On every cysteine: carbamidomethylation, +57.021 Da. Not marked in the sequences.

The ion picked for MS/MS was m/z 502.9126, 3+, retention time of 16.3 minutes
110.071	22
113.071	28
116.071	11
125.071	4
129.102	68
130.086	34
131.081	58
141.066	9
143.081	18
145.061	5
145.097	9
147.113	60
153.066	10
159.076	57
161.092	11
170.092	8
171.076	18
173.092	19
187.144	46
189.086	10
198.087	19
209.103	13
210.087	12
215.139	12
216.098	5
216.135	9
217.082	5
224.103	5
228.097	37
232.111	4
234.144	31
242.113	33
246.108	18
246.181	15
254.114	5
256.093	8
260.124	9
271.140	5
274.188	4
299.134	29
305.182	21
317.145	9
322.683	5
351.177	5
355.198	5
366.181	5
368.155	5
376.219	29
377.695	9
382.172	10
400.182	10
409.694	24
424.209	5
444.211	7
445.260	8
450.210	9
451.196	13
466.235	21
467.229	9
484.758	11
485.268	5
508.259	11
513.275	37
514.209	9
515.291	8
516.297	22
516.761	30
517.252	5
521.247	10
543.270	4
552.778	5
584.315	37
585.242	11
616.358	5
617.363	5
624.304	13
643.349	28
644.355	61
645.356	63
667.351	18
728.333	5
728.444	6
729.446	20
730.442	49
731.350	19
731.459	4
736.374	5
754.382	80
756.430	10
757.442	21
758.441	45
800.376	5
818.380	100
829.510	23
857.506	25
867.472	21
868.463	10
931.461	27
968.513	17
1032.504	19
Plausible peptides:
- ASTGSATLSM[Oxidation]AHAASK | 99%
Elemental formula: C60H103N19O24S
Mass error: +1.0 ppm
Intensity explained: 56%
Cleavages seen: 13 of 15
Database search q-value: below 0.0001
Precursor neutral mass: 1505.716 Da
Residues whose order the peaks leave open: A1-S2, S5-A6
Peak annotations:
- 110.071: immonium H
- 129.102: y1-H2O+
- 130.086: y1-NH3+
- 131.081: a2+
- 141.066: b2-H2O+
- 147.113: y1+
- 159.076: b2+
- 198.087: GSA-H2O internal
- 216.098: GSA internal
- 216.135: y2-H2O+
- 228.097: STG-H2O internal
- 234.144: y2+
- 242.113: b3-H2O+
- 246.108: STG internal
- 260.124: b3+
- 299.134: b4-H2O+
- 305.182: y3+
- 317.145: b4+
- 351.177: AHAA internal
- 366.181: y7++
- 376.219: y4+
- 377.695: y8-CH4SO++
- 409.694: y8++
- 466.235: y9++
- 484.758: y10-CH4SO++
- 513.275: y5+
- 516.761: y10++
- 543.270: y11-H2O++
- 584.315: y6+
- 624.304: y13++
- 667.351: y7-CH4SO+
- 731.350: y7+
- 754.382: y8-CH4SO+
- 800.376: y8-H2O+
- 818.380: y8+
- 867.472: y9-CH4SO+
- 931.461: y9+
- 968.513: y10-CH4SO+
- 1032.504: y10+

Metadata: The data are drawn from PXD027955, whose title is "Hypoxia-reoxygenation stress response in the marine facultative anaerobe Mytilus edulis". Sampled organism(s): Mytilus edulis. The sample: material: digestive gland mitochondria; extract: phosphoprotein enrichment; treatment: normoxic control. The enzyme used for digestion was trypsin. Run on Q Exactive.